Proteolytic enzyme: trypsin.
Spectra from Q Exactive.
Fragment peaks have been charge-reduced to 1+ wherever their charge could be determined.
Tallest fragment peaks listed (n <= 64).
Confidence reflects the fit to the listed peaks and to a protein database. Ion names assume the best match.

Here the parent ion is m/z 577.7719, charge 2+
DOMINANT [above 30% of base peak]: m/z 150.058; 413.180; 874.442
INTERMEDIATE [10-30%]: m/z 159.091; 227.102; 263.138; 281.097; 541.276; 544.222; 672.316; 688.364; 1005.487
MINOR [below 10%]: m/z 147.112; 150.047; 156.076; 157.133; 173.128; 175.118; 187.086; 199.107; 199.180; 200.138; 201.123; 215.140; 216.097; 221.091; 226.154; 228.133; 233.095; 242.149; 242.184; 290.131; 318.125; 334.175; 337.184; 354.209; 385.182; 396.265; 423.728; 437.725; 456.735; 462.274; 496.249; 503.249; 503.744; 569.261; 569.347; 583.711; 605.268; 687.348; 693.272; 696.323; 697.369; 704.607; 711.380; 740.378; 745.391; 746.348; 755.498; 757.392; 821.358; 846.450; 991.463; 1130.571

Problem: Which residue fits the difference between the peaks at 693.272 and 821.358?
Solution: It works out to 128.086, which fits lysine (K) (residue mass 128.095).

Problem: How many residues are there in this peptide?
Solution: Residue count: 9.

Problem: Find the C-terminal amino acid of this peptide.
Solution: M, that is, methionine.

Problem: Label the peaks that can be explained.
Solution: 150.06 y1 +M, 281.10 y2 +M, 693.27 y5 +PEW, 821.36 y6 +K, 991.46 y8 +GI, 221.09 b2 +YG, 334.18 b3 +I, 462.27 b4 +K, 688.36 b6 +PE, 874.44 b7 +W, 437.73 b7++, 1005.49 b8 +M, 503.25 b8++, 846.45 a7, 569.26 prec-NH3++, 199.11 PE-CO internal, 226.15 KP internal, 227.10 PE internal, 242.18 IK internal, 290.13 WM-CO internal, 318.13 WM internal, 413.18 PEW internal, 541.28 KPEW internal, 544.22 PEWM internal, 159.09 imm W

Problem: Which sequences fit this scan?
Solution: YGIKPEWMM, probability 0.99

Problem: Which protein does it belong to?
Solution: Chromodomain-helicase-DNA-binding protein 5 (CHD5, Q8TDI0), residues 585 to 593; number of other genes with the same peptide: 1.

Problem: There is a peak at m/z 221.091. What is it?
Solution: mz=221.091; ion=b2; description=the first 2 residues (YG), charge 1+

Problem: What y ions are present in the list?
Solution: y1, y2, y5, y6 and y8.

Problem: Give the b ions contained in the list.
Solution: b2, b3, b4, b6, b7 and b8.